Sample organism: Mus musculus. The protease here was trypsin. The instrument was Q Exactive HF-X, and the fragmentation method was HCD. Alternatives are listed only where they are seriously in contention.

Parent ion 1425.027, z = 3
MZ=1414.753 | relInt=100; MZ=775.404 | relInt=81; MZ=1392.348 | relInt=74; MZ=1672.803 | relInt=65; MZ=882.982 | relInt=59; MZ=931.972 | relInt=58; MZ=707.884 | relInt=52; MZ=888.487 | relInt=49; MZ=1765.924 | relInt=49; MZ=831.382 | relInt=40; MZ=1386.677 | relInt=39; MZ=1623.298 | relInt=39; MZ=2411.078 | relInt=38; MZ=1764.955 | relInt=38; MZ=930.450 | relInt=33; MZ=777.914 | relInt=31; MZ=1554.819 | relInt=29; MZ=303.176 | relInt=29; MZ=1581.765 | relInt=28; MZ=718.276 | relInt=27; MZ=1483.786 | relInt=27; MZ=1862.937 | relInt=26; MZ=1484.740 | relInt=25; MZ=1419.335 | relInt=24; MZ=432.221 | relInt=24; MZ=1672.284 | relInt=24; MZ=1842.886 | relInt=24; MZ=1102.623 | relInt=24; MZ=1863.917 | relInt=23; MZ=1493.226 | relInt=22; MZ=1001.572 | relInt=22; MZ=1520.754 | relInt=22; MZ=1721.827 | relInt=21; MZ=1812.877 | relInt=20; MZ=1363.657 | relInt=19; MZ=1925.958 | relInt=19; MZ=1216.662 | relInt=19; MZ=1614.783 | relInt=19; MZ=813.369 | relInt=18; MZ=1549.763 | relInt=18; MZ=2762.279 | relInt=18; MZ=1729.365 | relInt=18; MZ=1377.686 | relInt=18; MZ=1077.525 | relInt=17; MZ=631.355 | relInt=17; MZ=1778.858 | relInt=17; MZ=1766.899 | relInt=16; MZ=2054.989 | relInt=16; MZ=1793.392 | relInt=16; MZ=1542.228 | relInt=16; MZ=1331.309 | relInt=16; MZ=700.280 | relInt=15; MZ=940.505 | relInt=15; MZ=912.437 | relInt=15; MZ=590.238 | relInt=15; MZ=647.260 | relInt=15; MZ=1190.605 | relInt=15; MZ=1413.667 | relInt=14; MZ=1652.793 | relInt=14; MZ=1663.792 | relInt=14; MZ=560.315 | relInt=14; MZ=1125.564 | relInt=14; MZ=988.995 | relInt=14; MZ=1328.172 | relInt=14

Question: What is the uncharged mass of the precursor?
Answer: 4272.059 Da [(m/z − 1.00728) × 3].

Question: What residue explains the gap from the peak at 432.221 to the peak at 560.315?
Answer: The observed gap, 128.094, agrees with the residue mass of lysine (K), 128.095.

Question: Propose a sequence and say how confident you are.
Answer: {"ADTSSQGALVFLSKDYEIENQNPLAS[Phospho]PTNTLLGSAKEQR": "secure"}

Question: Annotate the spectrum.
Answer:
m/z 303.176: y2
m/z 432.221: y3
m/z 560.315: y4
m/z 590.238: b6
m/z 631.355: y5
m/z 647.260: b7
m/z 700.280: b8-H2O
m/z 707.884: y13^2
m/z 775.404: y7
m/z 777.914: y15-H3PO4^2
m/z 813.369: b9-H2O
m/z 831.382: b9
m/z 882.982: y17-H3PO4^2
m/z 888.487: y8
m/z 912.437: b10-H2O
m/z 930.450: b10
m/z 931.972: y17^2
m/z 988.995: y18^2
m/z 1001.572: y9
m/z 1077.525: b11
m/z 1102.623: y10
m/z 1125.564: y21-H3PO4^2
m/z 1190.605: b12
m/z 1216.662: y11
m/z 1328.172: y24-H3PO4^2
m/z 1392.348: precursor-H3PO4^3
m/z 1414.753: y13
m/z 1419.335: precursor-NH3^3
m/z 1483.786: y14-H3PO4
m/z 1493.226: y27-H3PO4^2
m/z 1520.754: b15
m/z 1542.228: y27^2
m/z 1549.763: y28-H3PO4^2
m/z 1554.819: y15-H3PO4
m/z 1581.765: y14
m/z 1623.298: y29-H3PO4^2
m/z 1652.793: y15
m/z 1663.792: y29-NH3^2
m/z 1672.284: y29^2
m/z 1721.827: y30^2
m/z 1729.365: b33-H3PO4^2
m/z 1764.955: y17-H3PO4
m/z 1812.877: b17
m/z 1862.937: y17
m/z 1925.958: b18
m/z 2054.989: b19